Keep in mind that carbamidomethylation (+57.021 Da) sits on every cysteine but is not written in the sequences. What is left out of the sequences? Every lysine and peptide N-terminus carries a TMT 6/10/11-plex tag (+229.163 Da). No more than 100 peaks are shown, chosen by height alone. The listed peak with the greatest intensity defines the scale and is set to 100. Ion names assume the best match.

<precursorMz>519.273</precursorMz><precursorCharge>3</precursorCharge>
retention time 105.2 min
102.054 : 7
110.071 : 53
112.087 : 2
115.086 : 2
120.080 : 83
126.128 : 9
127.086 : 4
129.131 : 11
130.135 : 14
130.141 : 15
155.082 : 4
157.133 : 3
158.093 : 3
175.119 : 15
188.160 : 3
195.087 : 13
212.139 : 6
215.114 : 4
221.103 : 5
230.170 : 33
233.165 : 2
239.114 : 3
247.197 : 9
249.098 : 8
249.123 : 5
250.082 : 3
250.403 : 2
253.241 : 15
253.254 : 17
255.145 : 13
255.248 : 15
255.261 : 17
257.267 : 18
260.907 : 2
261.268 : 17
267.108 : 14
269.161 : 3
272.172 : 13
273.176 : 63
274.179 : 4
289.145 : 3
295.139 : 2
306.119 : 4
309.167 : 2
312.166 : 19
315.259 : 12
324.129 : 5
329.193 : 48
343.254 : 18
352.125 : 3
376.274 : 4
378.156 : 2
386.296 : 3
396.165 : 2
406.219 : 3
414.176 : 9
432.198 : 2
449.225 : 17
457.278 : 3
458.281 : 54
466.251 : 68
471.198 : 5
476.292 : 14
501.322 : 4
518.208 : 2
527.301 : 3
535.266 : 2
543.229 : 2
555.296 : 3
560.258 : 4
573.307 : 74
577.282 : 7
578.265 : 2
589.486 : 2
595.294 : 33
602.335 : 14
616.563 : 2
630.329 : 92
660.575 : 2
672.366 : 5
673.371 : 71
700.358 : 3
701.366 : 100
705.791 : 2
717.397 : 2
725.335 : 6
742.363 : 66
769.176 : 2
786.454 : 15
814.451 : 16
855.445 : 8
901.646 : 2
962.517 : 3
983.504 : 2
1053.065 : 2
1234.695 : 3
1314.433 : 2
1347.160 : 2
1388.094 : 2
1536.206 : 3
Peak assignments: 102.054 -> imm. E, 110.071 -> imm. H, 112.087 -> imm. R-NH3, 120.080 -> imm. F, 126.128 -> reporter, 127.086 -> int GP-CO, 129.131 -> reporter, 130.135 -> reporter, 130.141 -> reporter, 155.082 -> int GP, 158.093 -> y1-NH3, 175.119 -> y1, 195.087 -> int HG, 230.170 -> whole tag, 239.114 -> int EH-CO, 249.098 -> int EH-H2O, 255.145 -> y2-NH3, 267.108 -> int EH, 272.172 -> y2, 289.145 -> y5-H2O 2+, 306.119 -> int EHG-H2O, 312.166 -> y3-NH3, 315.259 -> a1, 324.129 -> int EHG, 329.193 -> y3, 343.254 -> b1, 396.165 -> int FEH-H2O, 414.176 -> int FEH, 449.225 -> y4-NH3, 458.281 -> b2, 466.251 -> y4, 471.198 -> int FEHG, 555.296 -> b3-H2O, 573.307 -> b3, 577.282 -> y5-H2O, 578.265 -> y5-NH3, 595.294 -> y5, 602.335 -> a4, 630.329 -> b4, 673.371 -> a5, 701.366 -> b5, 725.335 -> y6-NH3, 742.363 -> y6, 786.454 -> a6, 814.451 -> b6, 855.445 -> y7, 983.504 -> y9
Putative peptide: LDN(+0.98)GAIFEHGPR (confidence 99%)
Theoretical neutral mass: 1554.7993 Da | Cleavages seen: 11 of 11 | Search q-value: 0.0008 | Protein match: Protoporphyrinogen oxidase (MGAL_10B002553, A0A8B6GG85) | Position in protein: 47-58 | Taxon: Mytilus galloprovincialis

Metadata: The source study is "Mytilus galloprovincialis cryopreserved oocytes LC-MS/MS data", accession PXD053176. The sample derives from Mytilus galloprovincialis. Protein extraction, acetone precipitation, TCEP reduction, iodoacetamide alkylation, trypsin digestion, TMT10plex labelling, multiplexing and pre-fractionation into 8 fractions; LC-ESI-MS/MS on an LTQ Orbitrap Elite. The sample: material: oocytes; multiplexed conditions: seawater control, DMSO 1.5 M, ethylene glycol 1.5 M, each cryoprotectant with flash freezing or monitored slow freezing; fraction: 3. Peptides were produced with trypsin as the protease. Analysis was carried out on LTQ Orbitrap Elite.